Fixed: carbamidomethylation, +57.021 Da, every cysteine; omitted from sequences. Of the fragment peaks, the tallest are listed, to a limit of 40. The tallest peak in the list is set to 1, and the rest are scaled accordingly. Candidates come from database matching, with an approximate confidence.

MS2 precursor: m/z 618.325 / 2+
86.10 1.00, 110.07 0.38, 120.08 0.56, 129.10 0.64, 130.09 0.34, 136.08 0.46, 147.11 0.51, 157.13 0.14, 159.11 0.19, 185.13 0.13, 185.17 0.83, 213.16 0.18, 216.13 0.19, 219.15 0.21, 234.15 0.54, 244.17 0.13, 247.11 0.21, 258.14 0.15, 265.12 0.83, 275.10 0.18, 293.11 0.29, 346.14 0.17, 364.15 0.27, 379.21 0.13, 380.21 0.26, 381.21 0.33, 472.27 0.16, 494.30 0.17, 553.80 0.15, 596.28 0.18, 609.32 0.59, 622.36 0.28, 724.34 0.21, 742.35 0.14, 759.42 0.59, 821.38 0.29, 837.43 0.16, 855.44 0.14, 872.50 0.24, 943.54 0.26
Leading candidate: EYALHQIFSK (confidence 99%)
Modifications: none
Chemical formula: C58H86N14O16
Theoretical neutral mass: 1234.6346 Da
Share of listed intensity explained: 83%
Bonds covered: 9 of 9
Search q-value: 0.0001
From protein: Protein translocase subunit SecA (secA, A0AAE7DVI8)
Observed mass: 1234.635 Da
Ions assigned: 86.10 (imm L/I) | 110.07 (imm H) | 120.08 (imm F) | 129.10 (y1-H2O) | 130.09 (y1-NH3) | 136.08 (imm Y) | 147.11 (y1) | 157.13 (internal AL-CO) | 185.13 (internal AL) | 216.13 (y2-H2O) | 234.15 (y2) | 265.12 (a2) | 275.10 (b2-H2O) | 293.11 (b2) | 346.14 (b3-H2O) | 364.15 (b3) | 379.21 (internal LHQ) | 380.21 (y6++) | 381.21 (y3) | 472.27 (y8++) | 494.30 (y4) | 553.80 (y9++) | 596.28 (b5-H2O) | 609.32 (parent-H2O++) | 622.36 (y5) | 724.34 (b6-H2O) | 742.35 (b6) | 759.42 (y6) | 837.43 (b7-H2O) | 855.44 (b7) | 872.50 (y7) | 943.54 (y8)

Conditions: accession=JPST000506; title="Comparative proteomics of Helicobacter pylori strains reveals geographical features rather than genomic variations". Experimental condition: organism: Helicobacter pylori. Proteolytic enzyme: trypsin.